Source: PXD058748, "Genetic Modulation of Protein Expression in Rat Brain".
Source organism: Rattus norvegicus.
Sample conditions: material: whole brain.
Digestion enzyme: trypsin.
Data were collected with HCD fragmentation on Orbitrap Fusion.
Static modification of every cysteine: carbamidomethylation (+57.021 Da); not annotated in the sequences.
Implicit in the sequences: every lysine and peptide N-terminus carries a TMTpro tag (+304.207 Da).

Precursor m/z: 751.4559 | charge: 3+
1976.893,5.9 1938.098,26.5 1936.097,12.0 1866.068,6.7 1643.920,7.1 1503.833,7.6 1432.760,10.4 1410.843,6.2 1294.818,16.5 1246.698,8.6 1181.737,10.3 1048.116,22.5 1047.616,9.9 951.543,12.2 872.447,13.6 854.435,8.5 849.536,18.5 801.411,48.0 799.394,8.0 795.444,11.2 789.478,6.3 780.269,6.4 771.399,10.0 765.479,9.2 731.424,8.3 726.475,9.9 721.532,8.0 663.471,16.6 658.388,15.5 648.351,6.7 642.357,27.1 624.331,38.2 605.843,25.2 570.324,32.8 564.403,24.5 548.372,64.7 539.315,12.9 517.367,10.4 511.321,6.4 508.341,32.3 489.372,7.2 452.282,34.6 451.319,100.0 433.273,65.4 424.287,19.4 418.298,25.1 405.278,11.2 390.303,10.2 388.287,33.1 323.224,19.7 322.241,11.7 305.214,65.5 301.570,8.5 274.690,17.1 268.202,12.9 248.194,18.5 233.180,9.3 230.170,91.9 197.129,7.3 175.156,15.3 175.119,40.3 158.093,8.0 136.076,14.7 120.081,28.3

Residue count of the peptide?
It has 12 residues.

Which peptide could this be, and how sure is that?
#1 FSFDLGKGEVIK, probability 0.99

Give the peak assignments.
120.08 immonium F, 305.21 whole tag, 424.29 a_1, 451.32 y_1, 452.28 b_1, 511.32 a_2, 539.32 b_2, 564.40 y_2, 658.39 a_3, 663.47 y_3, 726.48 y_8^2, 795.44 b_9^2, 801.41 b_4, 849.54 y_5

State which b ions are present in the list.
b1, b2, b4 and b9.

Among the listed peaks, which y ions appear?
y1, y2, y3, y5 and y8.

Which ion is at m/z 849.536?
The m/z 849.536 peak is y_5, meaning the last 5 residues (GEVIK), charge 1+.